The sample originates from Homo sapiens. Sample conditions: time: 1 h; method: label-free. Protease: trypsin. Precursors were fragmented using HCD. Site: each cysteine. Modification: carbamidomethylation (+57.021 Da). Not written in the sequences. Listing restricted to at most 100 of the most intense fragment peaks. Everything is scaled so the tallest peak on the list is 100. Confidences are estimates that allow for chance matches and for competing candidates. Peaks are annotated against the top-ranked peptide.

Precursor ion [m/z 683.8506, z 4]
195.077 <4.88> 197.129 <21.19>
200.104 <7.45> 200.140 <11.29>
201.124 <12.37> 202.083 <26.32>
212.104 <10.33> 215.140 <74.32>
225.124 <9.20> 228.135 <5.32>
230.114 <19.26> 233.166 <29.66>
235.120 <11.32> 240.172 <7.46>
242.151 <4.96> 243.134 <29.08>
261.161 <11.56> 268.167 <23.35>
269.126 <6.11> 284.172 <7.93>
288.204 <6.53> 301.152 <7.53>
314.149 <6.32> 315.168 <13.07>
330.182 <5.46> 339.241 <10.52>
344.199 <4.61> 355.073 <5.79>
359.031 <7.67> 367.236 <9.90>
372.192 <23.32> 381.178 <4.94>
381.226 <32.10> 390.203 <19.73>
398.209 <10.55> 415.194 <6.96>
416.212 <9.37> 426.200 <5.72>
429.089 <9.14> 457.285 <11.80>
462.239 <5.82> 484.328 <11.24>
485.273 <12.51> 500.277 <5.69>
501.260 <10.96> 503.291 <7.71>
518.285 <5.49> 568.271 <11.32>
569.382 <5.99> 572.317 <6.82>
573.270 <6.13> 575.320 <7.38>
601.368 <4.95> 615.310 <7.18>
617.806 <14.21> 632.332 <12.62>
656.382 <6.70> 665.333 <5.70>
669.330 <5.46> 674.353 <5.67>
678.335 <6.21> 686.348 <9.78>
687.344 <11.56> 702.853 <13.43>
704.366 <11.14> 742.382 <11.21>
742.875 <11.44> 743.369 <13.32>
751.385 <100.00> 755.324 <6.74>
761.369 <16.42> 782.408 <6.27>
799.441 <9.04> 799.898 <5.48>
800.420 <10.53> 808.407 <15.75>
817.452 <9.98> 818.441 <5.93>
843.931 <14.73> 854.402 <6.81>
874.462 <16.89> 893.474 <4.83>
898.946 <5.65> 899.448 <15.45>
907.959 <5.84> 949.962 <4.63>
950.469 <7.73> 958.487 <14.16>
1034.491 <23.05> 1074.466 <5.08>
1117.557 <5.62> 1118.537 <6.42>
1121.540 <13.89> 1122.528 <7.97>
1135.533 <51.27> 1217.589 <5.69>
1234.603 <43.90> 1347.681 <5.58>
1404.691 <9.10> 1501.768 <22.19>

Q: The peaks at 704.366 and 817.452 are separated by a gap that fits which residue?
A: The difference is 113.086, which corresponds to leucine or isoleucine (L/I), residue mass 113.084.

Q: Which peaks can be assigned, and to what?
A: 284.172: y2 +HK | 381.226: y3 +P | 518.285: y4 +H | 632.332: y5 +N | 761.369: y6 +E | 874.462: y7 +L | 1034.491: y8 +C | 1135.533: y9 +T | 568.271: y9(2+) | 1234.603: y10 +V | 617.806: y10(2+) | 1347.681: y11 +I | 674.353: y11(2+) | 1404.691: y12 +G | 702.853: y12(2+) | 1501.768: y13 +P | 751.385: y13(2+) | 501.260: y13(3+) | 808.407: y14(2+) +N | 843.931: y15(2+) +A | 907.959: y16(2+) +Q | 958.487: y17(2+) +T | 243.134: b2 +EI | 390.203: b3 +F | 503.291: b4 +I | 704.366: b6 +SN | 817.452: b7 +I | 500.277: y4-H2O | 615.310: y5-NH3 | 743.369: y6-H2O | 1217.589: y10-NH3 | 665.333: y11-H2O(2+) | 742.382: y13-H2O(2+) | 742.875: y13-NH3(2+) | 799.898: y14-NH3(2+) | 898.946: y16-H2O(2+) | 899.448: y16-NH3(2+) | 949.962: y17-NH3(2+) | 225.124: b2-H2O | 372.192: b3-H2O | 485.273: b4-H2O | 572.317: b5-H2O | 686.348: b6-H2O | 687.344: b6-NH3 | 799.441: b7-H2O | 800.420: b7-NH3 | 215.140: a2 | 200.104: internal QA | 200.140: internal NI-CO | 201.124: internal IS | 202.083: internal SN | 212.104: internal NP | 228.135: internal NI | 230.114: internal TQ | 233.166: internal IF-CO | 235.120: internal HP | 261.161: internal IF | 268.167: internal PGI | 269.126: internal NPG | 301.152: internal TQA | 314.149: internal QAN | 315.168: internal ISN | 367.236: internal PGIV | 415.194: internal TQAN | 416.212: internal SNIT | 462.239: internal FISN | 950.469: y17-NH3(2+) iso1

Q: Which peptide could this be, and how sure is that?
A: EIFISNITQANPGIVTCLENHPHK - 0.99

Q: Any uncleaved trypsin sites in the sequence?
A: Missed cleavages: none.